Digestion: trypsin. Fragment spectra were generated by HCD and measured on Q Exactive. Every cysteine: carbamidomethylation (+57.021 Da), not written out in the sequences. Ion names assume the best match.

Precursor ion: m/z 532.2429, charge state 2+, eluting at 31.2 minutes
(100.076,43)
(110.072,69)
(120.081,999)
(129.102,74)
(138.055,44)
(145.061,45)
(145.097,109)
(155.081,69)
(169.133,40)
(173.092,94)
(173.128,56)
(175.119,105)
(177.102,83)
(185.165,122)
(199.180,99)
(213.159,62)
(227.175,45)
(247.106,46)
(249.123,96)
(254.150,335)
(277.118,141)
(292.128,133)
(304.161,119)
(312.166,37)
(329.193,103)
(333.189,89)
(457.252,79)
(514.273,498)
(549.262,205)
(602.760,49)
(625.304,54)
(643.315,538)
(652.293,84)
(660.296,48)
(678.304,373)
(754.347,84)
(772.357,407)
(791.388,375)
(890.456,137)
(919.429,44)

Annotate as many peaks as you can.
120.081: imm(F) | 145.061: b2 | 155.081: internal-GP | 175.119: y1 | 249.123: internal-FE-CO | 277.118: internal-FE | 292.128: b3 | 312.166: y3-NH3 | 329.193: y3 | 457.252: y5 | 514.273: y6 | 625.304: y7-H2O | 643.315: y7 | 754.347: y8-H2O | 772.357: y8 | 919.429: y9

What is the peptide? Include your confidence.
- SGFEEGGAGPR | 99%
Likely interfering peptide: ATVLESEGTR, charge 2, m/z 531.77; its peaks: 173.092: b2 | 333.189: y3 | 549.262: y5 | 678.304: y6 | 791.388: y7 | 890.456: y8